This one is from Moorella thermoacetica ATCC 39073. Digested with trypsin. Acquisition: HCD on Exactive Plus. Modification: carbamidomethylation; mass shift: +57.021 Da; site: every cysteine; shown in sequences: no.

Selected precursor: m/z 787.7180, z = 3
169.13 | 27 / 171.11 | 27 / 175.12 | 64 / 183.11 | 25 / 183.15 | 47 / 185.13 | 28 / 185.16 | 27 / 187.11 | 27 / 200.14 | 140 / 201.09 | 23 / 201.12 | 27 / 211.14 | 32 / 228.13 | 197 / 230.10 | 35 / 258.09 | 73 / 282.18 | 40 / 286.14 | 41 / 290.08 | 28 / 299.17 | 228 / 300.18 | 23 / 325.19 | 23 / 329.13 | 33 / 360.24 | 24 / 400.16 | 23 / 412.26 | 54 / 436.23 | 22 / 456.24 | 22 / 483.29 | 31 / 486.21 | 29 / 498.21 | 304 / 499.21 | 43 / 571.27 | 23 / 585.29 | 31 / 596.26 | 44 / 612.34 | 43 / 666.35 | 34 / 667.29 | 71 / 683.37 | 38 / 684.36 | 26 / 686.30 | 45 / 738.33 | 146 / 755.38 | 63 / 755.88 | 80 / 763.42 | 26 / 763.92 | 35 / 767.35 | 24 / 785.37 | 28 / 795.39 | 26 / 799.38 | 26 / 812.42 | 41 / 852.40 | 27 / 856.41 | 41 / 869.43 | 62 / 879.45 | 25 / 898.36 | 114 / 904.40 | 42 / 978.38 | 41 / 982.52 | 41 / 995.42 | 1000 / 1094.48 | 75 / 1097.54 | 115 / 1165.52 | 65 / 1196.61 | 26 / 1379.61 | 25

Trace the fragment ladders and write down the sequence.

The precursor appears at m/z 787.7180 with charge 3+; its neutral mass is 2360.132 Da.

The y ladder begins at 19.018 (water plus a proton) and is read from the C-terminus:
y1 175.12: +156.10 = R
y3 436.23: +261.11 = maybe F + N; order not shown
y4 596.26: +160.03 = C(+57.02)
y5 667.29: +71.03 = A
y6 738.33: +71.04 = A
y7 898.36: +160.03 = C(+57.02)
y8 995.42: +97.06 = P
y9 1094.48: +99.06 = V
y10 1165.52: +71.04 = A
y12 1379.61: +214.09 = maybe D + V; order not shown
Beyond the last y ion, up to the whole peptide (MH+): 981.53 = an unread stretch

b series, N-terminal residue first, counted from a proton (1.007):
b2 228.13: +227.12 = maybe A + R, or L/I + N, or Q + V; order not shown
b3 299.17: +71.04 = A
b4 412.26: +113.09 = L/I
b5 483.29: +71.03 = A
b6 612.34: +129.05 = E
b7 683.37: +71.03 = A
b8 812.42: +129.05 = E
b9 869.43: +57.01 = G
b10 982.52: +113.09 = L/I
b11 1097.54: +115.02 = D
b12 1196.61: +99.07 = V

Together the steps give {227.12}ALAEAEGLDVAVPCAAC{261.11}R, with each open stretch written as its mass. I and L are not distinguished.

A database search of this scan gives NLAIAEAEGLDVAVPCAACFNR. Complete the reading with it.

NL accounts for the 227.12 gap (calc. 227.127).
FN accounts for the 261.11 gap (calc. 261.111).
Peptide mass: 2360.125 Da (calculated).

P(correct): 99%
Peak annotations: 995.42 (y8); 498.21 (y8²⁺); 299.17 (b3); 228.13 (b2); 738.33 (y6); 200.14 (a2); 1097.54 (b11); 898.36 (y7); 1094.48 (y9); 258.09 (int(PC)); 667.29 (y5); 1165.52 (y10); 175.12 (y1); 869.43 (b9); 412.26 (b4); 596.26 (y4); 612.34 (b6); 978.38 (y8-NH3); 812.42 (b8); 982.52 (b10); 286.14 (int(GLD)); 683.37 (b7); 230.10 (int(PC-CO)); 666.35 (b7-NH3); 329.13 (int(PCA)); 483.29 (b5); 185.13 (int(LA)); 171.11 (int(GL)); 852.40 (b9-NH3); 795.39 (b8-NH3); 1196.61 (b12); 1379.61 (y12); 400.16 (int(PCAA)); 201.09 (int(AE)); 436.23 (y3)